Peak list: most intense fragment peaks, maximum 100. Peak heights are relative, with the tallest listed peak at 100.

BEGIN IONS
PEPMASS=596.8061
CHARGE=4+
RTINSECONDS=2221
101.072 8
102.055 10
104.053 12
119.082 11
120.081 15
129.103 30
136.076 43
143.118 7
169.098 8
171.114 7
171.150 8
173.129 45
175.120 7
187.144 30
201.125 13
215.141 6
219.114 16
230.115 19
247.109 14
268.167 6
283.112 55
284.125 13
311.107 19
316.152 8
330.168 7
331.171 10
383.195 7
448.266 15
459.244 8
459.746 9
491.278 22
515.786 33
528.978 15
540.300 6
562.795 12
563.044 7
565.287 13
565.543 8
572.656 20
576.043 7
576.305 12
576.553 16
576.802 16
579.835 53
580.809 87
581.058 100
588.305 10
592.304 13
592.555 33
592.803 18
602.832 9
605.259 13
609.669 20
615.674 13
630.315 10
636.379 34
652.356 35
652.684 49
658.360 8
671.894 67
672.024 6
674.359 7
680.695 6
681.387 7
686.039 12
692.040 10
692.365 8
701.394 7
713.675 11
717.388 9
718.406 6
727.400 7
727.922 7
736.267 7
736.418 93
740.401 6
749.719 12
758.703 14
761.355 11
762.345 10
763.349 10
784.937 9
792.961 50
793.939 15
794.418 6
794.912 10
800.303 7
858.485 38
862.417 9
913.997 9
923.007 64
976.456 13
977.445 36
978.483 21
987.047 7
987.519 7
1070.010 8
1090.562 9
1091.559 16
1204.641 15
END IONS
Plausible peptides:
- M[Oxidation]YTQEMLEAIKLVEQTRER [very high]
Modified residues: oxidation on M1
Formula: C101H170N28O34S2
Theoretical neutral mass: 2383.1876 Da
Precursor mass error: +3.2 ppm
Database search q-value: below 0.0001
Protein match: Succinate dehydrogenase / fumarate reductase flavoprotein subunit (SAMN02745219_03089, A0A1M6L904)
Location: 1-19
Precursor neutral mass: 2383.195 Da
Matched peaks:
imm. Q: 101.072
imm. E: 102.055
imm. M: 104.053
imm. Y: 136.076
y1: 175.120
int TQ: 230.115
b2-64: 247.109
a2: 283.112
b2: 311.107
y11(3+): 448.266
y7(2+): 459.244
y7(2+) iso1: 459.746
y12(3+): 491.278
y8(2+): 515.786
y13(3+): 528.978
y14(3+): 572.656
y9(2+): 579.835
precursor-64(4+): 580.809
precursor-64(4+) iso1: 581.058
precursor-18(4+): 592.304
precursor-17(4+): 592.555
precursor-17(4+) iso1: 592.803
b5-64: 605.259
y15(3+): 615.674
y10(2+): 636.379
y16(3+): 658.360
y11(2+): 671.894
y17(3+): 692.040
y12-18(2+): 727.400
y12(2+): 736.418
y13(2+): 792.961
b6: 800.303
y14(2+): 858.485
y15-18(2+): 913.997
y15(2+): 923.007
y16(2+): 987.047

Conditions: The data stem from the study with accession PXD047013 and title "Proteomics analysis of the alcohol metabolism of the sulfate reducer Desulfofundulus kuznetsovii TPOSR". The sample under study is from Desulfofundulus sp. TPOSR. Conditions of this sample: strain: TPOSR (DSM 110707); genome: GCF_011393055.1; material: cells; treatment: lactate (20 mM) as electron donor; time: mid-exponential phase. Protease: trypsin. MS/MS on Orbitrap Exploris 480, fragmentation by HCD.